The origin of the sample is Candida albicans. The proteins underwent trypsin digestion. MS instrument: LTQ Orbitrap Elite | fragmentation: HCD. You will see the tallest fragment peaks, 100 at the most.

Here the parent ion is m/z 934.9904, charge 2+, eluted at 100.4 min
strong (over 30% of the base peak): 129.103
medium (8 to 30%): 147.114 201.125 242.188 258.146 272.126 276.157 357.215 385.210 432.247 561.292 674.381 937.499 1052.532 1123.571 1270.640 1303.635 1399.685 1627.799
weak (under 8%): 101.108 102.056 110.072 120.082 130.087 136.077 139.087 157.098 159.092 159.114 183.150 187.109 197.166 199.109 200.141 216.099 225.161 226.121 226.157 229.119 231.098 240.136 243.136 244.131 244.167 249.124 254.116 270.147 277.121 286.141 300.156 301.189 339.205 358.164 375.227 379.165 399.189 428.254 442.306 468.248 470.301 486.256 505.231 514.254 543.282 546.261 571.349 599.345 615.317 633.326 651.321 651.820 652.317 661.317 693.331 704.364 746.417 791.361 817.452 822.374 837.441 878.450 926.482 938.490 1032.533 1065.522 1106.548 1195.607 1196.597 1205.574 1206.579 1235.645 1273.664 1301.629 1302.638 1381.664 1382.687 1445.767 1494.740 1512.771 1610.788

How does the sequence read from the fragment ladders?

The precursor at m/z 934.9904 with charge 2+ has a neutral mass of 1867.966 Da.

y series (read from the C-terminus; start 19.018, water plus a proton):
y1 147.114: +128.096 = K
y2 276.157: +129.043 = E
y3 375.227: +99.070 = V
y4 432.247: +57.020 = G
y5 561.292: +129.045 = E
y6 674.381: +113.089 = L/I
y7 837.441: +163.060 = Y
y8 938.490: +101.049 = T
y9 1052.532: +114.042 = N
y10 1123.571: +71.039 = A
y11 1270.640: +147.069 = F
y12 1399.685: +129.045 = E
y13 1512.771: +113.086 = L/I
y14 1627.799: +115.028 = D
From the final y ion to the whole peptide (MH+): 241.17 = a gap that fits K + L/I (order open)

From a start of one proton (1.007), the b ions read from the N-terminal end:
b2 242.188: +241.181 = a gap that fits K + L/I (order open)
b3 357.215: +115.027 = D
b4 470.301: +113.086 = L/I
b5 599.345: +129.044 = E
b6 746.417: +147.072 = F
b7 817.452: +71.035 = A
b(n) 1195.607: +378.155 = unidentified residues

These singly charged ions give only part of the sequence: (241.181 Da)DLEFANTYLEGVEK. Each L may be isoleucine.

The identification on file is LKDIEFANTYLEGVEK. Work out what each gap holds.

241.181: LK, 241.179 by calculation
Calculated mass 1867.957 Da; observed 1867.966 Da.

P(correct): 99%
Peak annotations:
  147.114 y1
  276.157 y2
  375.227 y3
  432.247 y4
  561.292 y5
  674.381 y6
  837.441 y7
  938.490 y8
  1052.532 y9
  1123.571 y10
  1270.640 y11
  1399.685 y12
  1512.771 y13
  1627.799 y14
  878.450 y15²⁺
  242.188 b2
  357.215 b3
  470.301 b4
  599.345 b5
  746.417 b6
  817.452 b7
  1195.607 b10
  129.103 y1-H2O
  130.087 y1-NH3
  258.146 y2-H2O
  543.282 y5-H2O
  1106.548 y10-NH3
  1381.664 y12-H2O
  225.161 b2-NH3
  339.205 b3-H2O
  442.306 a4
  571.349 a5
  926.482 parent-NH3²⁺
  157.098 int(GV)
  201.125 int(DI-CO)
  216.099 int(NT)
  229.119 int(DI)
  243.136 int(IE)
  244.131 int(KD)
  249.124 int(EF-CO)
  277.121 int(EF)
  286.141 int(EGV)
  300.156 int(LEG)
  358.164 int(DIE)
  379.165 int(NTY)
  486.256 int(KDIE)
  505.231 int(DIEF)
  101.108 imm. K
  102.056 imm. E
  120.082 imm. F
  136.077 imm. Y